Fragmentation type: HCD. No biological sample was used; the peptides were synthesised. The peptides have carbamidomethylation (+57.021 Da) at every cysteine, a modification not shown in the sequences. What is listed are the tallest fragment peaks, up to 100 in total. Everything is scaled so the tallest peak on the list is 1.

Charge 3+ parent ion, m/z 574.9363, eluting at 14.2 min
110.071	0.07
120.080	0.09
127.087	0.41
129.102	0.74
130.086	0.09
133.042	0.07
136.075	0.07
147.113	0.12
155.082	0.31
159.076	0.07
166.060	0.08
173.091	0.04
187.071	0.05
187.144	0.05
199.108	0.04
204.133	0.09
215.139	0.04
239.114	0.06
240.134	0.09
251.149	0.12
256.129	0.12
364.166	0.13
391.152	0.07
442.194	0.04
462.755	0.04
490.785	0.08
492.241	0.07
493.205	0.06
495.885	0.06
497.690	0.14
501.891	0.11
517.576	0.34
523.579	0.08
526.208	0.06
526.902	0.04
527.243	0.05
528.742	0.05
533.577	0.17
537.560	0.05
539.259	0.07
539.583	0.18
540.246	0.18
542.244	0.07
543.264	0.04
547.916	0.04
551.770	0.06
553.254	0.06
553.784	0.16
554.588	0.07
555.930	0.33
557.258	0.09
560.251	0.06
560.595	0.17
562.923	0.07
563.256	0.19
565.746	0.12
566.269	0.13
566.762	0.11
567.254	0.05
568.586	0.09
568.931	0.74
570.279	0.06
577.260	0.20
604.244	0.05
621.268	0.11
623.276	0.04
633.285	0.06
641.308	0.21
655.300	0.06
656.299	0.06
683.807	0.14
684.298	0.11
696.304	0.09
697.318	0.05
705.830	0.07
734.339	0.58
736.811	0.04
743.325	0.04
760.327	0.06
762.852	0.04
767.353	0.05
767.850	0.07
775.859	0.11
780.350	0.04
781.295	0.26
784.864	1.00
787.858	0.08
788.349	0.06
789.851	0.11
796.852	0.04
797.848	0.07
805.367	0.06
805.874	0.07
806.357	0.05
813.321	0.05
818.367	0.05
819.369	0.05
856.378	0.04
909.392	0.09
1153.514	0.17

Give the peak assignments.
147.113 y_1 +K
204.133 y_2 +G
364.166 y_3 +C
493.205 y_4 +E
621.268 y_5 +Q
781.295 y_6 +C
391.152 y_6 2+
909.392 y_7 +K
1153.514 y_9 +PF
577.260 y_9 2+
641.308 y_10 2+ +K
705.830 y_11 2+ +E
734.339 y_12 2+ +G
784.864 y_13 2+ +T
523.579 y_13 3+
555.930 y_14 3+ +P
155.082 b_2 +GP
256.129 b_3 +T
442.194 b_5 +GE
551.770 b_10 2+
129.102 y_1-H2O
130.086 y_1-NH3
604.244 y_5-NH3
697.318 y_11-NH3 2+
775.859 y_13-H2O 2+
462.755 b_9-H2O 2+
543.264 b_10-NH3 2+
127.087 a_2
568.931 prec-H2O 3+
159.076 TG internal
187.071 GE internal
199.108 PT internal
120.080 F immonium
133.042 C(cam) immonium

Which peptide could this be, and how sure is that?
GPTGEKPFKCQECGK, probability 99%